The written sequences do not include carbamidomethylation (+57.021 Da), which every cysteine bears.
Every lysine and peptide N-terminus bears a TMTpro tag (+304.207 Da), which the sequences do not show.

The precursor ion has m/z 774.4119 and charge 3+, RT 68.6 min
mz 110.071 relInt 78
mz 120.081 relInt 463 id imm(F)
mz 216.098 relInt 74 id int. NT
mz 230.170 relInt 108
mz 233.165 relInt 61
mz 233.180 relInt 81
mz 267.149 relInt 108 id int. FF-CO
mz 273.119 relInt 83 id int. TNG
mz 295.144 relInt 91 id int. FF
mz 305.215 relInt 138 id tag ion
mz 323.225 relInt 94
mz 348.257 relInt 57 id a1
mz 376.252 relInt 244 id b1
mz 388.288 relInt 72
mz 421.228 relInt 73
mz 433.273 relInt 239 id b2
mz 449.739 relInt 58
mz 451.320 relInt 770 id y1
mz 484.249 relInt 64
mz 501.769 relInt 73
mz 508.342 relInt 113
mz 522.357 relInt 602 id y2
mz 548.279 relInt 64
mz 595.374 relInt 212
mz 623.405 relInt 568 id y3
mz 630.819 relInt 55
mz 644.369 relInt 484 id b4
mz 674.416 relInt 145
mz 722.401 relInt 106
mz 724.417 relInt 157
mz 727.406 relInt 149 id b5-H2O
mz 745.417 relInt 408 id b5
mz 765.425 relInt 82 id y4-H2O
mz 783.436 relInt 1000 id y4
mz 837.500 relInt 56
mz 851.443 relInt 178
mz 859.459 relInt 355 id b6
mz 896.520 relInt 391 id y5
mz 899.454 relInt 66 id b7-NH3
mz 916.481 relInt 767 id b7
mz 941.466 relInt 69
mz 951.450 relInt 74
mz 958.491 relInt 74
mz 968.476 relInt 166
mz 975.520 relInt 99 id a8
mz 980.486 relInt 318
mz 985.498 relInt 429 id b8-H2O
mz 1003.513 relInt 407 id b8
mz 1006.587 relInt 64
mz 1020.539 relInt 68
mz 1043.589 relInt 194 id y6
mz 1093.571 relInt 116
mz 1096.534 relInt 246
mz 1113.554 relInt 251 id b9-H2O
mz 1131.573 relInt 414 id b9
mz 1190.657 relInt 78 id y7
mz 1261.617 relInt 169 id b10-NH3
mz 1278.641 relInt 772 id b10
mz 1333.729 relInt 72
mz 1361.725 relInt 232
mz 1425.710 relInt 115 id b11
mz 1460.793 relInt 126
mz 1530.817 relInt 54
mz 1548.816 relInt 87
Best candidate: AGPNTNGSQFFICTAK (very strong)
Modifications: only the fixed ones
Molecular formula: C90[13C]14H163N23[15N]4O30S
Explained intensity: 74%
Backbone bonds with an ion: 14 of 15
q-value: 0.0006
Precursor neutral mass: 2320.214 Da

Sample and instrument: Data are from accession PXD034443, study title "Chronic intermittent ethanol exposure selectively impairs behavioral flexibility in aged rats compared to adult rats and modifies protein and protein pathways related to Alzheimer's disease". The biological source of the sample is Rattus norvegicus. Sample conditions: material: hippocampus; time: aged (70 weeks old at start); tmt mix: ethanol gavage and water gavage rats; fraction: 13. Protease used: trypsin. Source instrument: Q Exactive HF.